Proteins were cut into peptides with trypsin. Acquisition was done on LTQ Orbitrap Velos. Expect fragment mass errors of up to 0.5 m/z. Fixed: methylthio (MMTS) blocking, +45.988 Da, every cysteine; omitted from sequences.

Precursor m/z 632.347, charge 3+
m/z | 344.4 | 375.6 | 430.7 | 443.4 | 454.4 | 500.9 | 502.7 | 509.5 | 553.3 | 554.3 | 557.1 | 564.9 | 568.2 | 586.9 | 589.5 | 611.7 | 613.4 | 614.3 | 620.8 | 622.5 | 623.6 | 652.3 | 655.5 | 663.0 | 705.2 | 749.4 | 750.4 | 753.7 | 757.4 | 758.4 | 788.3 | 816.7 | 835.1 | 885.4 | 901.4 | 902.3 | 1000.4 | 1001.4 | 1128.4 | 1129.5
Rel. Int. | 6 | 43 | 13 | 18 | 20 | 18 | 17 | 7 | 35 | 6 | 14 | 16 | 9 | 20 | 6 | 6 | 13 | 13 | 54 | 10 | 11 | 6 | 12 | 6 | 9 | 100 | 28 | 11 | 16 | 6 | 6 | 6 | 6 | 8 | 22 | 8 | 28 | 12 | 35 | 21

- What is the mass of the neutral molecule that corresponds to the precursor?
  (m/z − 1.00728) × 3 = 1894.019 Da.

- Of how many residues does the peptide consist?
  Peptide length = 17 residues.

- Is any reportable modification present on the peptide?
  No, none.

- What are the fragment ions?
  454.4 is y4, 553.3 is y5 +V, 652.3 is y6 +V, 749.4 is y7 +P, 375.6 is y7^2, 586.9 is y11^2, 655.5 is y12^2 +H, 753.7 is y14^2 +PV, 502.7 is y14^3, 835.1 is y15^2 +Y, 557.1 is y15^3, 589.5 is y16^3 +P, 622.5 is b11^2, 568.2 is b5-18, 901.4 is b8-18, 500.9 is b9-18^2, 564.9 is b10-18^2, 613.4 is b11-18^2, 663.0 is b12-18^2, 816.7 is b15-18^2, 705.2 is y13^2 or b6-18, 554.3 is y5 isotope, 750.4 is y7 isotope, 902.3 is b8-18 isotope

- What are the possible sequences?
  1) EPYPVHPVVQPVVHAAR (confidence 0.99)